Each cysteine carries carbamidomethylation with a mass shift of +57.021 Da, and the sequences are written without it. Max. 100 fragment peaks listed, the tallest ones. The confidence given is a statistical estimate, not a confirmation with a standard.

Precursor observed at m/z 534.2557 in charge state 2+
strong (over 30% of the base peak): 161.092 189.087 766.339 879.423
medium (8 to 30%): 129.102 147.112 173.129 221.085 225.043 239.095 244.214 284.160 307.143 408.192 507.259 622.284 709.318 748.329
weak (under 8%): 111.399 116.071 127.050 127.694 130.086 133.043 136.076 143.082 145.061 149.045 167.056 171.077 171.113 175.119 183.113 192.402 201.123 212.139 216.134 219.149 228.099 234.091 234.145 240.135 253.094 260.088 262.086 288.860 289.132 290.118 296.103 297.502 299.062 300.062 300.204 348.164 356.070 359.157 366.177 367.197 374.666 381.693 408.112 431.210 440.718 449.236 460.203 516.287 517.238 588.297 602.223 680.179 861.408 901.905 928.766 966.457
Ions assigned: 147.11 (y1 +K) | 307.14 (y2 +C) | 408.19 (y3 +T) | 507.26 (y4 +V) | 622.28 (y5 +D) | 709.32 (y6 +S) | 766.34 (y7 +G) | 879.42 (y8 +I) | 966.46 (y9 +S) | 189.09 (b2 +TS) | 129.10 (y1-H2O) | 130.09 (y1-NH3) | 289.13 (y2-H2O) | 290.12 (y2-NH3) | 748.33 (y7-H2O) | 374.67 (y7-H2O(2+)) | 861.41 (y8-H2O) | 431.21 (y8-H2O(2+)) | 171.08 (b2-H2O) | 284.16 (b3-H2O) | 161.09 (a2) | 127.05 (internal GS-H2O) | 145.06 (internal GS) | 171.11 (internal IG) | 173.13 (internal SI-CO) | 183.11 (internal SI-H2O) | 201.12 (internal SI) | 234.09 (internal TC-CO) | 260.09 (internal GSD) | 262.09 (internal TC) | 359.16 (internal GSDV) | 133.04 (imm(C(cam)))
Leading candidate: TSIGSDVTCK
Confidence: 99%
Close rivals: -
Monoisotopic mass: 1066.4965 Da
Mass error: +0.3 ppm
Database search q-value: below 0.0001
From protein: Rab family GTPase (EHI_024680, A0A8U0WPH8)
Location: 36-45
Precursor neutral mass: 1066.497 Da
Order not shown by the fragments: none

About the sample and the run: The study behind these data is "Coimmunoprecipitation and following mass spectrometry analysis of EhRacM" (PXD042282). Organism(s): Entamoeba histolytica HM-1:IMSS. The sample: strain: HM-1:IMSS; material: trophozoites; genotype: HA-EhRacM overexpression; treatment: DSP crosslinking; medium: BIS medium; extract: anti-HA co-immunoprecipitation eluate. The protein sample was treated with trypsin for digestion. Acquisition instrument: Orbitrap Fusion Lumos.